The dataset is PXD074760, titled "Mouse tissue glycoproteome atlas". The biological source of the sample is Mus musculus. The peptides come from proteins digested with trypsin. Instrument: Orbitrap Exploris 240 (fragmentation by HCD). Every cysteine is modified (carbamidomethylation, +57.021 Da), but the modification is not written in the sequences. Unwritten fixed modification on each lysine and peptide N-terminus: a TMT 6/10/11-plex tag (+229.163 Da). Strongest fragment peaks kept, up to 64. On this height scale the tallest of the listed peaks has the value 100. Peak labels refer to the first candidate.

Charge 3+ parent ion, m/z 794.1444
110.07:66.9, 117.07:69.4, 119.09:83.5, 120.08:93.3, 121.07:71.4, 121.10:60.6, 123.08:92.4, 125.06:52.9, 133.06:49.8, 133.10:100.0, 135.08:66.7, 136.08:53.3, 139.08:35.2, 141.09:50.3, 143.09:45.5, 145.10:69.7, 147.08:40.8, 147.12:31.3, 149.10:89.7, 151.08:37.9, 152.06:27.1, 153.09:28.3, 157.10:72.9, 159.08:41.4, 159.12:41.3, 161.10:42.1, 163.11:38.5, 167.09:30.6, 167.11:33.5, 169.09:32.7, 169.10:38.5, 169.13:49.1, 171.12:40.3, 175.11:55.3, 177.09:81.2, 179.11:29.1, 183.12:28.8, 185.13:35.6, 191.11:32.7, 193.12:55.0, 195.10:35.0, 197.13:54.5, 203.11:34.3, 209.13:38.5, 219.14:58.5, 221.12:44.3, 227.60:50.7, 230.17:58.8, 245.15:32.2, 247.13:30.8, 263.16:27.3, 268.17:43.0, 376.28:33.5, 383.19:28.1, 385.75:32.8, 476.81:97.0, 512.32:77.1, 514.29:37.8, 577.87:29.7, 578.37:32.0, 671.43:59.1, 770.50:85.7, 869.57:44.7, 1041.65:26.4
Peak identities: {"b_5": 770.50, "b_4": 671.43, "intact tag": 230.17, "b_6": 869.57, "y_5": 514.29, "y_2": 247.13, "b_8": 1041.65}
Proposed peptides: {"QLSIVVTALEGAAATLVPVADL": "probable"}
PTMs: only the fixed ones
Chemical formula: C105[13C]4H187N24[15N]O33
Precursor error: +12.0 ppm
Matched intensity: 11%
Bonds covered: 6 of 21
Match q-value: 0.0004
Source protein: Aminopeptidase NAALADL1 (Naaladl1, Q7M758)
Position in protein: 724-745
Measured neutral mass: 2379.411 Da
Residues the ladder does not order: Q1-I4, T7-A8, L9-V17, P18-A20, D21-L22